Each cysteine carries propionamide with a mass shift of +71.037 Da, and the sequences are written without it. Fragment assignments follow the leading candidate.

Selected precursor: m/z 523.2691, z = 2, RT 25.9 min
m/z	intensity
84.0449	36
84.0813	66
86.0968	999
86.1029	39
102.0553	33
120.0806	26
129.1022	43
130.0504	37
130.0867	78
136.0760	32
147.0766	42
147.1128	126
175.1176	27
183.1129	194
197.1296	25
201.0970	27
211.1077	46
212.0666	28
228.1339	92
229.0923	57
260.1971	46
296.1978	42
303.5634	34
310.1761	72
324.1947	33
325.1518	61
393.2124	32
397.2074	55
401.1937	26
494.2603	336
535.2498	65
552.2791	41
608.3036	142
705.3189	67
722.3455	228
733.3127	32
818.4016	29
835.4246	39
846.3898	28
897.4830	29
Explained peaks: y1 +K (147.1128), y2 +Y (310.1761), y3 +S (397.2074), y4 +P (494.2603), y5 +N (608.3036), y6 +N (722.3455), y7 +I (835.4246), b2 +(pyro)-QV (211.1077), b3 +I (324.1947), b5 +NN (552.2791), y1-H2O (129.1022), y1-NH3 (130.0867), y6-NH3 (705.3189), y7-NH3 (818.4016), b5-NH3 (535.2498), a1 (84.0449), a2 (183.1129), a3 (296.1978), internal NN-CO (201.0970), internal IN (228.1339), internal NN (229.0923), imm. K-NH3 (84.0813), imm. L/I (86.0968), imm. Y (136.0760)
Putative peptide: (pyro)-QVINNPSYK
Est. probability: 0.99
Calculated mass: 1044.5240 Da | Matched intensity: 84% | Bond coverage: 7 of 8 | Protein: UDP-glucuronosyltransferase (LOC100138004, E1BBB3) | Protein positions: 433-441 | Taxon: Bos taurus | Measured neutral mass: 1044.524 Da

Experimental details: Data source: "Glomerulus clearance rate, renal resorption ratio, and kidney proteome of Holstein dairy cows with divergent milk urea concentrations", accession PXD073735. The sample analysed here came from Bos taurus. Experimental condition: strain: German Holstein; material: kidney cortex and medulla; medium: total mixed ration, 15% crude protein. The digesting enzyme was trypsin. Mass spectrometer: Q Exactive HF.